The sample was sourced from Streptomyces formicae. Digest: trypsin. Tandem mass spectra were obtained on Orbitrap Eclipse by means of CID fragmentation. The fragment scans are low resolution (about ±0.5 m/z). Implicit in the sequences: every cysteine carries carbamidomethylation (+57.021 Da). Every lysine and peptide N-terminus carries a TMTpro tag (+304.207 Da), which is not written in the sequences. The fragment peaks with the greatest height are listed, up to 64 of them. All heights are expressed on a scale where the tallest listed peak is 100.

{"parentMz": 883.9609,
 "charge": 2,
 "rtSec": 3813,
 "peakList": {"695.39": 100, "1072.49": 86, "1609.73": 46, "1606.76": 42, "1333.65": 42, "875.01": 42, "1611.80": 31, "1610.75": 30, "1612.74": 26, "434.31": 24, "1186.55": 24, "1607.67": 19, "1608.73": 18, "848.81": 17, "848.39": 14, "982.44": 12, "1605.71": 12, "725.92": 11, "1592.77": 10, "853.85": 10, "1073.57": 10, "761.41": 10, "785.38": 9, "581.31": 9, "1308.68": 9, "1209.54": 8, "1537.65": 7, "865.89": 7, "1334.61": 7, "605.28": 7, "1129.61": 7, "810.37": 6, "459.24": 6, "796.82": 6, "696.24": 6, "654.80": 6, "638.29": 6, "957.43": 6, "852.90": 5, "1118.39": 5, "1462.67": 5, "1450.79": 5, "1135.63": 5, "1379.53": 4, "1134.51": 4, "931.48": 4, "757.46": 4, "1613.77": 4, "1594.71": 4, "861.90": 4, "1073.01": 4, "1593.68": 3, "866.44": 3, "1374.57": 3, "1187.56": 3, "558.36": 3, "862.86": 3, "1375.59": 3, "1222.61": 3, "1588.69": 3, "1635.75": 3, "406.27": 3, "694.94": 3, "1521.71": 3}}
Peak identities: 459.24 -> y5, 558.36 -> y6 +V, 695.39 -> y7 +H, 810.37 -> y8 +D, 982.44 -> y10 +TA, 1129.61 -> y11 +F, 1186.55 -> y12 +G, 1333.65 -> y13 +F, 434.31 -> b1 +E, 581.31 -> b2 +F, 638.29 -> b3 +G, 785.38 -> b4 +F, 957.43 -> b6 +TA, 1072.49 -> b7 +D, 1209.54 -> b8 +H, 605.28 -> b8^2, 1308.68 -> b9 +V, 1379.53 -> b10 +A, 1450.79 -> b11 +A, 725.92 -> b11^2, 1521.71 -> b12 +A, 761.41 -> b12^2, 1592.77 -> b13 +A, 406.27 -> a1, 757.46 -> a4, 875.01 -> precursor-H2O^2, 696.24 -> y7 13C, 1187.56 -> y12 13C, 1334.61 -> y13 13C, 1593.68 -> b13 13C
Leading candidate: EFGFTADHVAAAAR
ID confidence: 99%
Mass error: +0.0 ppm | Matched intensity: 56% | Backbone bonds with an ion: 12 of 13 | Precursor neutral mass: 1765.907 Da | Residues the ladder does not order: T5-A6